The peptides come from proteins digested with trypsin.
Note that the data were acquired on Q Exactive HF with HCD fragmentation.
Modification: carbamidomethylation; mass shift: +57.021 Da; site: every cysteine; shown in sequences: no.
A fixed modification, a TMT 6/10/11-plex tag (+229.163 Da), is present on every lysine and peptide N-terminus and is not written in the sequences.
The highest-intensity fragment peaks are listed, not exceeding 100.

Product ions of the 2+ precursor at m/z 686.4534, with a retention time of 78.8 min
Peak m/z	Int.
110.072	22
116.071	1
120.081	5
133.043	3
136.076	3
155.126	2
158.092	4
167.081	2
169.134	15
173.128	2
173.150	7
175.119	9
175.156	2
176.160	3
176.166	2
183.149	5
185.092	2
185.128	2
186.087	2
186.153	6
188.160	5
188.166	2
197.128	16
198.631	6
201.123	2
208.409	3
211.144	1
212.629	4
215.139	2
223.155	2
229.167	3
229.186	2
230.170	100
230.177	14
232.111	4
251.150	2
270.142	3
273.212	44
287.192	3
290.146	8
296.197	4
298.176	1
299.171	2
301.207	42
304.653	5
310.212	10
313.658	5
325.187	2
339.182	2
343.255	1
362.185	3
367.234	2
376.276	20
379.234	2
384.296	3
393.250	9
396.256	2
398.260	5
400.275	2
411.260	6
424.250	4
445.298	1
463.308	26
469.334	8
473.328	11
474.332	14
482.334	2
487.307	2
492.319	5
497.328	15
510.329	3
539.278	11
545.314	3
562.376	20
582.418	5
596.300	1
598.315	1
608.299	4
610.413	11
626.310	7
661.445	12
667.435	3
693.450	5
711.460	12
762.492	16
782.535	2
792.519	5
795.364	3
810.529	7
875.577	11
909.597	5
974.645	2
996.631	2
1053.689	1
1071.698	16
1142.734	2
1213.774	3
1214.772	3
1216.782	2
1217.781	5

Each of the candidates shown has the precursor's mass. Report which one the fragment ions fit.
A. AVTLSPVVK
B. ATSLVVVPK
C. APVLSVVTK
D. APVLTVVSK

The answer is D, APVLTVVSK.

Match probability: 0.99
Ions assigned: 230.170 tag ion, 273.212 a(1), 301.207 b(1), 463.308 y(2), 562.376 y(3), 376.276 y(1), 1071.698 y(8), 762.492 y(5), 497.328 b(3), 661.445 y(4), 711.460 b(5), 610.413 b(4), 875.577 y(6), 310.212 int PVL, 469.334 a(3), 810.529 b(6), 411.260 int PVLT, 398.260 b(2), 909.597 b(7), 693.450 b(5)-H2O, 792.519 b(6)-H2O, 582.418 a(4), 510.329 int PVLTV, 782.535 a(6), 974.645 y(7), 996.631 b(8), 445.298 y(2)-H2O, 1053.689 y(8)-H2O